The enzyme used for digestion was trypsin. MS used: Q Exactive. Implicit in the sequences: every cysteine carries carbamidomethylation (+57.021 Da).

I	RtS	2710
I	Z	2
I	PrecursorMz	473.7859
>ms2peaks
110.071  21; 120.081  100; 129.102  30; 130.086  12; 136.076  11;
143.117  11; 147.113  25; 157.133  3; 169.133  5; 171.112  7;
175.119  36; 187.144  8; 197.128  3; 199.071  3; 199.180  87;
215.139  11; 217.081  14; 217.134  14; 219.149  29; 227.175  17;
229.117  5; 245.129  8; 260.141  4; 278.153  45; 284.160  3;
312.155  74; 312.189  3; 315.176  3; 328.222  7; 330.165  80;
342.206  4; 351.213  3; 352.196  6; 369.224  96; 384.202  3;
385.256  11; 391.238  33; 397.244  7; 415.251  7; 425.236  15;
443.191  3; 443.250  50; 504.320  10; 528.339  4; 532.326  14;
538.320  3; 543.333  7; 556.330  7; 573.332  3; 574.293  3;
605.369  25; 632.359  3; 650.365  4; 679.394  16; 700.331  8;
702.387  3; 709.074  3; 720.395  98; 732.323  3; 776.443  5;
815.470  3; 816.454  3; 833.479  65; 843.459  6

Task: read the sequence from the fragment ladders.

The precursor has m/z 473.7859 and charge 2+, which gives a neutral mass of 945.557 Da.

Reading the y ions from the C-terminus, with water plus a proton (19.018) as the start:
y1 147.113: +128.095 = K
y2 278.153: +131.040 = M
y3 391.238: +113.085 = L/I
y4 504.320: +113.082 = L/I
y5 605.369: +101.049 = T
y6 720.395: +115.026 = D
y7 833.479: +113.084 = L/I
Intact peptide (MH+) less the final y ion: 113.09 = L/I

The b series goes from the N-terminus, and its starting value is a proton (1.007):
b2 227.175: +226.168 = perhaps L/I + L/I
b3 342.206: +115.031 = D
b4 443.250: +101.044 = T
b5 556.330: +113.080 = L/I
Step from the final b ion to the whole peptide (MH+ - H2O): 372.22 = a gap, left open

It matches ILDTLLMK, which is 945.557 Da by calculation. The mass differences alone cannot distinguish L from I.

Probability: 0.99
Peak annotations: [(147.11, "y1"), (278.15, "y2"), (391.24, "y3"), (504.32, "y4"), (605.37, "y5"), (720.40, "y6"), (833.48, "y7"), (227.18, "b2"), (342.21, "b3"), (443.25, "b4"), (556.33, "b5"), (129.10, "y1-H2O"), (130.09, "y1-NH3"), (260.14, "y2-H2O"), (702.39, "y6-H2O"), (815.47, "y7-H2O"), (816.45, "y7-NH3"), (425.24, "b4-H2O"), (538.32, "b5-H2O"), (199.18, "a2"), (415.25, "a4"), (528.34, "a5"), (187.14, "int TL-CO"), (197.13, "int TL-H2O"), (199.07, "int DT-H2O"), (215.14, "int TL"), (217.08, "int DT"), (229.12, "int LD"), (245.13, "int LM"), (312.16, "int LDT-H2O"), (328.22, "int TLL"), (330.17, "int LDT")]